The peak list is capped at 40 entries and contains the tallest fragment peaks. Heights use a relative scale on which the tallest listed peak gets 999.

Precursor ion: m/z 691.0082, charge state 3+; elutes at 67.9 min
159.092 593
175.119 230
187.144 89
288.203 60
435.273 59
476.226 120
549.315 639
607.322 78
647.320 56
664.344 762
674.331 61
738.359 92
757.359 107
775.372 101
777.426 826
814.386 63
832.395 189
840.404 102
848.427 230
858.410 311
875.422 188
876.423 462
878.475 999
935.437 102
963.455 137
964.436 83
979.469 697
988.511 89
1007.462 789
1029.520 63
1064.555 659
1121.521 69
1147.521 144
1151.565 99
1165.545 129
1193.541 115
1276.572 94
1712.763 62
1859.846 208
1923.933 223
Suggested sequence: GFDRPTTTMWTLDNFIR
Confidence: near certain, 99%
Modifications: none | Molecular formula: C93H139N25O27S | Monoisotopic mass: 2069.9993 Da | Error: +1.7 ppm | Cleavages seen: 12 of 16 | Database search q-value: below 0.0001 | Precursor neutral mass: 2070.003 Da
Fragment matches:
159.092 → immonium W
175.119 → y1+
288.203 → y2+
435.273 → y3+
476.226 → b4+
549.315 → y4+
647.320 → y5-NH3+
664.344 → y5+
674.331 → b6+
757.359 → b7-H2O+
775.372 → b7+
777.426 → y6+
848.427 → a8+
858.410 → b8-H2O+
876.423 → b8+
878.475 → y7+
979.469 → a9+
1007.462 → b9+
1064.555 → y8+
1165.545 → a10+
1193.541 → b10+
1276.572 → b11-H2O+
Probably co-isolated: LGYSSANDLYLHMFIGDR [z=3] - y5+ 607.322, y6+ 738.359, y7+ 875.422, y8+ 988.511, y9+ 1151.565

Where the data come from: Recorded for this sample: organism: Treponema phagedenis; material: cell pellet. Protein cleavage by trypsin. Instrument | Q Exactive.